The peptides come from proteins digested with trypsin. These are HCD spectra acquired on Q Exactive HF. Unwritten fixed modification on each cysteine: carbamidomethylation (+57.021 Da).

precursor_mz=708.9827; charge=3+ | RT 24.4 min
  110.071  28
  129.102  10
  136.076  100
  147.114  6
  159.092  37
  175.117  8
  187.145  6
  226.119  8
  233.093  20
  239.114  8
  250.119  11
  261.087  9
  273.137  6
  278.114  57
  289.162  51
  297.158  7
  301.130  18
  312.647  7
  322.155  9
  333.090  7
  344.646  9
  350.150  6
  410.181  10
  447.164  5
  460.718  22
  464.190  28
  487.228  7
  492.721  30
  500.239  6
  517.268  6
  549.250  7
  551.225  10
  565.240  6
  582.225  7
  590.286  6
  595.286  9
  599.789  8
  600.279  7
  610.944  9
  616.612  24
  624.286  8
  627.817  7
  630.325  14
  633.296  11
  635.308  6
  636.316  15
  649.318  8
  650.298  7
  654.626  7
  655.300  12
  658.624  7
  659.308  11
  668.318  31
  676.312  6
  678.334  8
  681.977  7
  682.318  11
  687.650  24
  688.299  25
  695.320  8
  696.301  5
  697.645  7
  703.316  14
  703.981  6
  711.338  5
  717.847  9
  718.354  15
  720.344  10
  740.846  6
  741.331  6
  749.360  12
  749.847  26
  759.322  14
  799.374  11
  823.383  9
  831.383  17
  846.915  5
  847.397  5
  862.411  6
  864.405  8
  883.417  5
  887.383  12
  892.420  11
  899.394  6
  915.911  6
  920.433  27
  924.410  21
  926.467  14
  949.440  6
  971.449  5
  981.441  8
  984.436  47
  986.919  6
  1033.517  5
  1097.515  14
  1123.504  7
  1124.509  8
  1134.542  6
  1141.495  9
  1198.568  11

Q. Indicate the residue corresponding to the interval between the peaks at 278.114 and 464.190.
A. They sit 186.076 apart, and that matches tryptophan (W) (residue mass 186.079).

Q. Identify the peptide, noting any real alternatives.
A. YNWYYHTLPQAHM[+15.9949]DNR
Posterior probability: 99%
Other possibilities: none found

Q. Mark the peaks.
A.
y1	175.117
y2	289.162
y4	551.225
y5^2	344.646
y6	759.322
y7	887.383
y8	984.436
y8^2	492.721
y9	1097.515
y10	1198.568
y10^2	599.789
y11^2	668.318
y12^2	749.847
y13^2	831.383
y14^2	924.410
y14^3	616.612
y15^2	981.441
y15^3	654.626
b2	278.114
b3	464.190
b8	1141.495
y4-CH4SO	487.228
y5-CH4SO	624.286
y5-CH4SO^2	312.647
y6-CH4SO	695.320
y7-CH4SO	823.383
y8-CH4SO	920.433
y8-CH4SO^2	460.718
y9-CH4SO	1033.517
y11-CH4SO^2	636.316
y11-H2O^2	659.308
y12-CH4SO^2	717.847
y12-H2O^2	740.846
y12-NH3^2	741.331
y14-CH4SO^2	892.420
y14-NH3^2	915.911
y15-CH4SO^2	949.440
b2-NH3	261.087
b3-NH3	447.164
b8-H2O	1123.504
a2	250.119
prec-CH4SO^3	687.650
prec-NH3^3	703.316
PQ internal	226.119
HT internal	239.114
NW-CO internal	273.137
PQA internal	297.158
NW internal	301.130
WY-CO internal	322.155
WY internal	350.150
YYHT internal	565.240
imm(H)	110.071
imm(Y)	136.076
imm(W)	159.092
y12-CH4SO^2 iso1	718.354
b8-H2O iso1	1124.509